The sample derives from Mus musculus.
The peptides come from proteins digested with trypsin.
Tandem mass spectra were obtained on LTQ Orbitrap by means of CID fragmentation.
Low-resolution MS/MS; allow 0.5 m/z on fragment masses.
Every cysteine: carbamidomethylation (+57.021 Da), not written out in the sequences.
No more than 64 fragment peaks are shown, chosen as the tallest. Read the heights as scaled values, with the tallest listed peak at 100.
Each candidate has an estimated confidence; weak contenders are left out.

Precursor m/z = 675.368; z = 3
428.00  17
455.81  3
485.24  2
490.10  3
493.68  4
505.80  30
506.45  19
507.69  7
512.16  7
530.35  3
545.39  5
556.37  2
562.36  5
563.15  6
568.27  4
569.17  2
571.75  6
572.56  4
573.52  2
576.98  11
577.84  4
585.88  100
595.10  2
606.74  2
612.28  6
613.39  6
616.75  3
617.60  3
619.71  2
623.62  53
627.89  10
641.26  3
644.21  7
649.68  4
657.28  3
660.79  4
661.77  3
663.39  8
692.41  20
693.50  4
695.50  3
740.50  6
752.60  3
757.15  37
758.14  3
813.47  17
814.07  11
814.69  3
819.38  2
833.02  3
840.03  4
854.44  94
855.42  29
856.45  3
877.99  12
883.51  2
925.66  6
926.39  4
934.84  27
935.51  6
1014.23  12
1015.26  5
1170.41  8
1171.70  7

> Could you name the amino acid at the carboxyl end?
Arginine (R)

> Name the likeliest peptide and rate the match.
{"GVNQLEEMLRPLVEAGLR": "very high, 99%"}

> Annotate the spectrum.
| m/z | ion |
|---|---|
| 428.00 | y8²⁺ |
| 505.80 | y9²⁺ |
| 512.16 | b5 |
| 562.36 | y10²⁺ |
| 585.88 | b10²⁺ |
| 623.62 | y16³⁺ |
| 627.89 | y11²⁺ |
| 641.26 | b6 |
| 644.21 | y6 |
| 692.41 | y12²⁺ |
| 757.15 | y7 or y13²⁺ |
| 813.47 | y14²⁺ |
| 854.44 | y8 |
| 855.42 | y8 isotope |
| 934.84 | y16²⁺ |
| 1014.23 | b9 |
| 1015.26 | b9 isotope |
| 1170.41 | b10 |